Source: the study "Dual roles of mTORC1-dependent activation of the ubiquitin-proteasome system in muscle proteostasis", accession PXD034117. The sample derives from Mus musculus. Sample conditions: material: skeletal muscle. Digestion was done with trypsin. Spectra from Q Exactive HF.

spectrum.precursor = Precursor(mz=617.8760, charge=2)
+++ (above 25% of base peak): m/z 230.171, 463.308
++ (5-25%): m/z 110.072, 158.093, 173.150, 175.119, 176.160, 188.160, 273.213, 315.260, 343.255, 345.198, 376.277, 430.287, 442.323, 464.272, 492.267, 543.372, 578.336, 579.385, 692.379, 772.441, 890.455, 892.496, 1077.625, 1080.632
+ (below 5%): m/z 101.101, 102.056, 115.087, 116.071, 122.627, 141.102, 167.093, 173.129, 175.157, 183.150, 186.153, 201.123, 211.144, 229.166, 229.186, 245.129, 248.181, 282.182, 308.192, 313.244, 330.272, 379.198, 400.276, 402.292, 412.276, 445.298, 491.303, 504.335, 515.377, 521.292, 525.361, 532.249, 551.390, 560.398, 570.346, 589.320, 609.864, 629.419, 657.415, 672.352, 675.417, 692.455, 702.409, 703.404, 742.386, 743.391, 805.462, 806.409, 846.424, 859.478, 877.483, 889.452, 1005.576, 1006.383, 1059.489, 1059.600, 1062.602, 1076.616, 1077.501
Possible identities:
1. [TMT6plex]-LSINN[Deamidated]SK[TMT6plex] - 98%
Chemical formula: C48[13C]8H97N11[15N]2O17 | Error: +3.2 ppm | Share of listed intensity explained: 54% | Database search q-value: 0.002 | Neutral mass: 1233.737 Da | Order not shown by the fragments: none
Assigned peaks:
230.171  intact tag
463.308  y2+
343.255  b1+
430.287  b2+
772.441  b5+
315.260  a1+
376.277  y1+
892.496  y6+
692.379  y4+
578.336  y3+
543.372  b3+
657.415  b4+
515.377  a3+
402.292  a2+
412.276  b2-H2O+
445.298  y2-H2O+
805.462  y5+
859.478  b6+
525.361  b3-H2O+
629.419  a4+